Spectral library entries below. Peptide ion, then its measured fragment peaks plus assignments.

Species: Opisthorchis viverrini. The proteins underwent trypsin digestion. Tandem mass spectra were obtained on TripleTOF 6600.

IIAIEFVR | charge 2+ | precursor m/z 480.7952
104.052 5
136.078 5
182.081 4
199.181 53 a2
199.201 9
227.161 4
227.174 28 b2
283.131 4
298.210 13 b3
298.225 7
411.304 4 b4
421.266 11
424.254 5 y7++
443.025 4
460.323 6
463.220 4
471.810 3
472.249 3
522.983 2
550.292 17 y4
550.308 11
563.311 2
645.864 4
663.352 7
663.388 28 y5
664.431 3
678.362 2
693.343 2
717.403 2 y6-NH3
734.367 6
734.386 17
734.410 100 y6
734.435 90
734.466 13
762.450 3
808.417 2
815.537 4
847.502 19 y7
848.454 2
1353.622 2
1467.591 3
How sure: highly likely